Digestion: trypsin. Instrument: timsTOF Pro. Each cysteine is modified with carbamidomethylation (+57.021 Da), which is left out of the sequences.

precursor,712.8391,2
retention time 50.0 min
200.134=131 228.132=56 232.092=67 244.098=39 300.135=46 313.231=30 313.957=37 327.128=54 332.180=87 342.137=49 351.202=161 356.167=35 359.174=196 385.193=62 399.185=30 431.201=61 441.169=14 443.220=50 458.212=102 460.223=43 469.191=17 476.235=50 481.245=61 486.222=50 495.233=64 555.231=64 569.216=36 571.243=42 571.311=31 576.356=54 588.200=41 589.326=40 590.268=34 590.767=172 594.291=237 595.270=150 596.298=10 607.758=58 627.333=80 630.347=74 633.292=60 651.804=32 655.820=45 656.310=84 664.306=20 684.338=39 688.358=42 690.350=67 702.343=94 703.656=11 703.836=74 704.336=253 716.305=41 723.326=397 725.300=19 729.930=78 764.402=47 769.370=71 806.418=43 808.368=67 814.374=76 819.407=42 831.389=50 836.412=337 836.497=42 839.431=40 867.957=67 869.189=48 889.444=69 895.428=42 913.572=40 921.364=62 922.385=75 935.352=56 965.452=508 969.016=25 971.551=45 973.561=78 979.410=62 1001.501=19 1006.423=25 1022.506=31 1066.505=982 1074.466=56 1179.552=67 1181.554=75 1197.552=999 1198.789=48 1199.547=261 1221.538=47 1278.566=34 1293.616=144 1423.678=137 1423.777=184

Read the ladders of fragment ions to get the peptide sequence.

In neutral form, the 2+ precursor at m/z 712.8391 has a mass of 1423.664 Da.

With water plus a proton (19.018) as the starting point, the y ladder from the C-terminus reads:
y 351.202: +332.184 = an unread stretch
y 594.291: +243.089 = a gap, perhaps D + Q, or E + N, or G + W
y 723.326: +129.035 = E
y 836.412: +113.086 = L/I
y 965.452: +129.040 = E
y 1066.505: +101.053 = T
y 1197.552: +131.047 = M
How far from the last y ion to MH+? 227.12 = a gap, perhaps A + R, or L/I + N, or Q + V

From a start of one proton (1.007), the b ions read from the N-terminal end:
b2 228.132: +227.125 = a gap, perhaps A + R, or L/I + N, or Q + V
b3 359.174: +131.042 = M
b4 460.223: +101.049 = T
b6 702.343: +242.120 = a gap, perhaps E + L/I, or K + N, or N + Q
b7 831.389: +129.046 = E
b9 1074.466: +243.077 = a gap, perhaps D + Q, or E + N
b10 1221.538: +147.072 = F
b11 1278.566: +57.028 = G
Last b ion to whole peptide (MH+, less water): 128.09 = K

So far the sequence reads (227.125 Da)MTELE(243.077 Da)FGK, with masses in place of the unread parts. Mass does not tell L from I, so L stands for either.

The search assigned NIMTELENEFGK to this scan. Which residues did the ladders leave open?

NI weighs 227.127, for the gap of 227.125.
NE weighs 243.086, for the gap of 243.077.
Whole peptide: calculated 1423.665 Da, measured 1423.664.

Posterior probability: 0.99
Peak annotations: 1197.55 = y_10; 1066.51 = y_9; 965.45 = y_8; 723.33 = y_6; 836.41 = y_7; 704.34 = parent-NH3^2+; 594.29 = y_5; 359.17 = b_3; 590.77 = y_10-NH3^2+; 351.20 = y_3; 1293.62 = y_11-NH3; 702.34 = b_6; 814.37 = b_7-NH3; 703.84 = parent-H2O^2+; 1179.55 = y_10-H2O; 228.13 = b_2; 1074.47 = b_9; 486.22 = internal ELEN; 831.39 = b_7; 1221.54 = b_10; 655.82 = y_11^2+; 460.22 = b_4; 684.34 = b_6-H2O; 590.27 = y_10-H2O^2+; 1278.57 = b_11